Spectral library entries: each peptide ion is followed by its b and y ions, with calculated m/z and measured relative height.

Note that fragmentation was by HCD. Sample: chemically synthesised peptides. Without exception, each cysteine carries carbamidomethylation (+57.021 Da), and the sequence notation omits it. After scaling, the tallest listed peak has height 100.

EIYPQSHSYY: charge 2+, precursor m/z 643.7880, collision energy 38
(1044.442 16)(y8) (881.379 95)(y7)
(784.326 18)(y6) (656.267 50)(y5)
(569.235 58)(y4) (441.193 32)(y7(2+))
(345.145 21)(y2) (243.134 100)(b2)
(182.081 60)(y1)

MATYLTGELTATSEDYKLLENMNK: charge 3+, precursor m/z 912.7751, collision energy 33
(1756.842 17)(y15) (1655.795 25)(y14)
(1584.757 34)(y13) (1483.710 39)(y12)
(1396.678 15)(y11) (1267.635 23)(y10)
(1267.620 23)(y22(2+)) (1217.096 5)(y21(2+))
(1152.608 31)(y9) (1135.565 19)(y20(2+))
(1079.023 41)(y19(2+)) (1028.499 37)(y18(2+))
(999.988 7)(y17(2+)) (989.545 19)(y8)
(935.467 31)(y16(2+)) (878.925 33)(y15(2+))
(861.450 49)(y7) (828.401 28)(y14(2+))
(792.882 19)(y13(2+)) (748.366 47)(y6)
(742.359 7)(y12(2+)) (698.842 4)(y11(2+))
(681.328 5)(b6) (635.282 42)(y5)
(634.321 3)(y10(2+)) (580.280 10)(b5)
(576.808 6)(y9(2+)) (506.239 45)(y4)
(495.276 6)(y8(2+)) (467.196 13)(b4)
(431.229 5)(y7(2+)) (392.196 20)(y3)
(318.145 34)(y5(2+)) (304.133 100)(b3)
(261.156 45)(y2) (203.085 88)(b2)
(147.113 17)(y1)

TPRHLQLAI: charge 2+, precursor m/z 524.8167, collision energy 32
(947.578 1)(y8) (917.532 3)(b8)
(850.526 1)(y7) (846.494 4)(b7)
(733.410 21)(b6) (694.425 1)(y6)
(605.352 17)(b5) (492.268 10)(b4)
(474.293 1)(y8(2+)) (459.269 16)(b8(2+))
(444.282 1)(y4) (423.751 38)(b7(2+))
(367.209 100)(b6(2+)) (355.209 2)(b3)
(316.223 1)(y3) (303.180 3)(b5(2+))
(246.638 1)(b4(2+)) (203.139 8)(y2)
(199.108 1)(b2) (132.102 5)(y1)

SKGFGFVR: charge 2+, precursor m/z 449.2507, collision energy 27
(810.462 1)(y7) (723.382 1)(b7)
(682.367 100)(y6) (625.346 11)(y5)
(624.314 1)(b6) (478.277 14)(y4)
(477.246 1)(b5) (421.256 2)(y3)
(420.224 2)(b4) (405.735 16)(y7(2+))
(362.195 1)(b7(2+)) (313.176 1)(y5(2+))
(274.187 1)(y2) (273.156 3)(b3)
(216.134 27)(b2) (175.119 4)(y1)

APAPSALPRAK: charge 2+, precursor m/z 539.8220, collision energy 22
(1007.600 1)(y10) (932.531 1)(b10)
(910.547 19)(y9) (839.510 55)(y8)
(742.457 6)(y7) (655.425 3)(y6)
(608.340 7)(b7) (584.388 7)(y5)
(504.303 31)(y10(2+)) (495.256 3)(b6)
(471.304 15)(y4) (466.769 1)(b10(2+))
(455.777 49)(y9(2+)) (424.219 2)(b5)
(420.259 100)(y8(2+)) (337.187 2)(b4)
(240.134 37)(b3) (218.150 1)(y2)
(169.097 22)(b2) (147.113 1)(y1)

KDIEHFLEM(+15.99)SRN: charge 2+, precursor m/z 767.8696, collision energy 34
(1178.526 25)(y9) (1049.483 73)(y8)
(1012.510 32)(b8) (912.424 100)(y7)
(883.467 28)(b7) (770.383 56)(b6)
(765.356 59)(y6) (703.822 50)(y11(2+))
(701.843 29)(b11(2+)) (652.272 48)(y5)
(646.309 57)(y10(2+)) (623.315 96)(b5)
(589.767 17)(y9(2+)) (525.245 50)(y8(2+))
(523.229 28)(y4) (486.256 44)(b4)
(376.194 31)(y3) (357.213 39)(b3)
(244.129 79)(b2) (133.061 50)(y1)

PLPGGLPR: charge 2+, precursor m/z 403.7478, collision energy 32
(709.436 2)(y7) (596.352 100)(y6)
(499.299 26)(y5) (442.277 6)(y4)
(422.240 1)(b5) (385.256 1)(y3)
(355.221 2)(y7(2+)) (298.679 66)(y6(2+))
(272.172 3)(y2) (211.144 16)(b2)
(175.119 5)(y1)

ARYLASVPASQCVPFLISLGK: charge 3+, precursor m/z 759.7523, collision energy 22
(1516.819 2)(y14) (1419.766 1)(y13)
(1403.710 7)(b13) (1348.729 3)(y12)
(1304.642 2)(b12) (1261.697 4)(y11)
(1144.611 5)(b11) (1133.639 19)(y10)
(1037.561 1)(b19(2+)) (1016.552 7)(b10)
(981.019 1)(b18(2+)) (973.608 18)(y9)
(937.503 3)(b17(2+)) (929.520 15)(b9)
(880.961 3)(b16(2+)) (874.540 100)(y8)
(858.483 1)(b8) (851.963 1)(y16(2+))
(824.419 1)(b15(2+)) (808.447 2)(y15(2+))
(777.487 3)(y7) (761.430 85)(b7)
(758.913 60)(y14(2+)) (702.359 14)(b13(2+))
(674.868 8)(y12(2+)) (662.362 5)(b6)
(652.824 32)(b12(2+)) (631.352 7)(y11(2+))
(630.419 3)(y6) (575.330 4)(b5)
(572.809 6)(b11(2+)) (567.323 5)(y10(2+))
(517.334 5)(y5) (508.780 5)(b10(2+))
(504.293 2)(b4) (487.308 7)(y9(2+))
(465.264 5)(b9(2+)) (437.773 39)(y8(2+))
(429.745 7)(b8(2+)) (404.250 24)(y4)
(391.209 1)(b3) (381.219 3)(b7(2+))
(331.685 1)(b6(2+)) (317.218 3)(y3)
(204.134 7)(y2) (147.113 1)(y1)